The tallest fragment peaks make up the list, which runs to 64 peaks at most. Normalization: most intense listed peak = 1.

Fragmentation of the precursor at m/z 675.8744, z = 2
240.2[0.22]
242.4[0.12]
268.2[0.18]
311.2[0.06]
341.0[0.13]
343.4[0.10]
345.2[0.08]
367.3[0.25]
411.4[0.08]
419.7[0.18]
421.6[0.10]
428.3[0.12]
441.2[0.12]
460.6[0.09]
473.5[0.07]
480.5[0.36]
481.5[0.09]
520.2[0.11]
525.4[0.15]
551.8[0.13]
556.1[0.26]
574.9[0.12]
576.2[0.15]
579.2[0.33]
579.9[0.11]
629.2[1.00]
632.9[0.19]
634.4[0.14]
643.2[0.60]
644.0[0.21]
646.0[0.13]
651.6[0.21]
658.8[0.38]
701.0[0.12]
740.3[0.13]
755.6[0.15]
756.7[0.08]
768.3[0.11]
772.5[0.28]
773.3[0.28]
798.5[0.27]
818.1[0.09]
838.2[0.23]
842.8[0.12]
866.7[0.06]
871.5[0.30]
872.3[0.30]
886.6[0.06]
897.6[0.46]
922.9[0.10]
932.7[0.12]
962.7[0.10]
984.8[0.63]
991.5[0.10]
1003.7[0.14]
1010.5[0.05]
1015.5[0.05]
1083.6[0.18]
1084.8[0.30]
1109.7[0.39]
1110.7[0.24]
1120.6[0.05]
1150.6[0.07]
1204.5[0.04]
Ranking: {"(+26.02)-IQVLVEPDHFK": 0.85}
Error: -0.1 ppm
Bond coverage: 6 of 10
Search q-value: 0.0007
Assigned peaks:
m/z 240.2: a2
m/z 268.2: b2
m/z 367.3: b3
m/z 480.5: b4
m/z 481.5: b4 isotope
m/z 579.2: b5
m/z 643.2: y5
m/z 644.0: y5 isotope
m/z 772.5: y6
m/z 871.5: y7
m/z 984.8: y8
m/z 1083.6: y9
m/z 1204.5: b10

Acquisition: Sample species: Homo sapiens. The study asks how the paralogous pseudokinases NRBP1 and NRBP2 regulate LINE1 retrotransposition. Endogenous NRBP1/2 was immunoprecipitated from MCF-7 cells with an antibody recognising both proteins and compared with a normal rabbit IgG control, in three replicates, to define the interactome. Proteolytic enzyme: trypsin. Fragments were measured at unit resolution, so match them within 0.5 m/z.